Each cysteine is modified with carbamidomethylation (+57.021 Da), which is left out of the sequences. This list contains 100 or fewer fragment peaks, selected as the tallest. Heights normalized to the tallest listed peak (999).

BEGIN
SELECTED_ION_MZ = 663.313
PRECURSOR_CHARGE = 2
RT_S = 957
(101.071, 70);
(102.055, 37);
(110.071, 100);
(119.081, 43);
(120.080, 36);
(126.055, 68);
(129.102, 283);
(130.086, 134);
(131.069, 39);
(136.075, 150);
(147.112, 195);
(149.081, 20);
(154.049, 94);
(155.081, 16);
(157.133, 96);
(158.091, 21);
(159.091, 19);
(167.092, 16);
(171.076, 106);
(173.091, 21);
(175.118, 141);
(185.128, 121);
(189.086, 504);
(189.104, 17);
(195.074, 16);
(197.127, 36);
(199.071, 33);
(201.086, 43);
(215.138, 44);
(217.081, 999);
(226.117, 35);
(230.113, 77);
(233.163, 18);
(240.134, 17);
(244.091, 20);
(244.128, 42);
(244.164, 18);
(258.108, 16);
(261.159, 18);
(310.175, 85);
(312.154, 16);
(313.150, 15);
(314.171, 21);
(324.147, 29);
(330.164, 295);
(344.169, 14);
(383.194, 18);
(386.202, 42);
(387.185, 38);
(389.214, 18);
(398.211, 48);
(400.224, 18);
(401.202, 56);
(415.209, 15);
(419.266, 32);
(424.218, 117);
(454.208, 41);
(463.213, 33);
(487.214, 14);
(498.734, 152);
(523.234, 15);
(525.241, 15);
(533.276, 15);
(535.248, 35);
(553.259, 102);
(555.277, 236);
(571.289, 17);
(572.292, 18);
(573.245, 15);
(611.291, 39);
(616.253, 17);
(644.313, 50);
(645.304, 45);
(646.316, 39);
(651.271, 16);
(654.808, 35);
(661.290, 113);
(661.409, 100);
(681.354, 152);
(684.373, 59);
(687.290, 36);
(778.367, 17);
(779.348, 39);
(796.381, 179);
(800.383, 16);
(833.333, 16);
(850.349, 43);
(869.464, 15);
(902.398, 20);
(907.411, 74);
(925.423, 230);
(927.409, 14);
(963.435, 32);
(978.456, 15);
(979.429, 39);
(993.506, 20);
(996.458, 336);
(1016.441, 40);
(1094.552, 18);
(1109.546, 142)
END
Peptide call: SELAEDKENYK (99%)
PTMs: none | Elemental formula: C56H88N14O23 | Theoretical neutral mass: 1324.6147 Da | Matched intensity: 71% | Cleavages seen: 9 of 10 | From protein: Heat shock protein HSP 90-beta (HSP90AB1, P08238) | Protein positions: 417-427 | Organism: Homo sapiens | Observed mass: 1324.611 Da | Order not shown by the fragments: S1-E2
Peak labels: E immonium 102.055; y1-H2O 129.102; y1-NH3 130.086; Y immonium 136.075; y1 147.112; LA-CO internal 157.133; AE-CO internal 173.091; LA internal 185.128; a2 189.086; b2-H2O 199.071; AE internal 201.086; b2 217.081; EN internal 244.091; DK internal 244.128; y2 310.175; b3-H2O 312.154; ELA internal 314.171; b3 330.164; b4-H2O 383.194; b7^2+ 387.185; b4 401.202; y3 424.218; y7-H2O^2+ 454.208; y7^2+ 463.213; DKEN internal 487.214; y8^2+ 498.734; y4-H2O 535.248; y4 553.259; y9^2+ 555.277; y5 681.354; y6-H2O 778.367; y6-NH3 779.348; y6 796.381; y7-H2O 907.411; y7 925.423; y8-H2O 978.456; y8-NH3 979.429; y8 996.458; b9 1016.441; y9 1109.546

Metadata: The biological material was derived from Homo sapiens. The sample: run type: fraction series; strain: MHCC97H; material: cells; health: hepatocellular carcinoma; method: Q Exactive, data-dependent LC-MS/MS. Ions fragmented via HCD.